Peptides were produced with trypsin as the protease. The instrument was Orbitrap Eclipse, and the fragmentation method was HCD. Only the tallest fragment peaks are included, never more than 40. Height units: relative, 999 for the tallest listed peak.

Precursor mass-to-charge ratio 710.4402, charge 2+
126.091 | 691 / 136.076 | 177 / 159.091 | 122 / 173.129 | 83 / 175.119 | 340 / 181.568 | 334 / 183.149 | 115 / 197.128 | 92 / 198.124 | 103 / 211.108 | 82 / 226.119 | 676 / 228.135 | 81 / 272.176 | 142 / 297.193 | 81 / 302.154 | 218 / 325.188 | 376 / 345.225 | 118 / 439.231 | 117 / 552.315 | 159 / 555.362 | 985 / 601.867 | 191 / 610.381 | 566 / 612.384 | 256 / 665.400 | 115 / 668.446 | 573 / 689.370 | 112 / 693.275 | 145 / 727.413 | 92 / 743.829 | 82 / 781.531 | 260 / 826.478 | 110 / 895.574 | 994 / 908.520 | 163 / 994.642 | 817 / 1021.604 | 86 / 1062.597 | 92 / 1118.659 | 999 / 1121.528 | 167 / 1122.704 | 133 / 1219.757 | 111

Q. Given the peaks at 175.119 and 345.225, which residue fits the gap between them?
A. The step is 170.106; lysine (K) with acetylation has residue mass 170.106 and matches it.

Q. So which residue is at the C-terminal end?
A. It is arginine (R).

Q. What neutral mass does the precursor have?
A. 1418.866 Da, obtained as 2 × (m/z − 1.00728).

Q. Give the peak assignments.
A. {"imm(K(ac)-NH3)": 126.09, "a2": 173.13, "y1": 175.12, "int(PQ-CO)": 198.12, "int(PQ)": 226.12, "int(QV)": 228.14, "int(PQV)": 325.19, "y2": 345.23, "int(PQVN)": 439.23, "int(PQVNL)": 552.32, "y4": 555.36, "y10-NH3++": 601.87, "y10++": 610.38, "int(PQVNLL)": 665.40, "y5": 668.45, "y6": 781.53, "y7": 895.57, "y8": 994.64, "y9": 1122.70, "y10": 1219.76}

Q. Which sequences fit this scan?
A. LSPQVNLLPIK[Acetyl]R
Posterior probability: 0.99

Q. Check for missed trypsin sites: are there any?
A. None were missed.

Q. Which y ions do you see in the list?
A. y1, y2, y4, y5, y6, y7, y8, y9 and y10.

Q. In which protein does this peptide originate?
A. Origin recognition complex subunit 4 (ORC4, P54791), residues 8 to 19.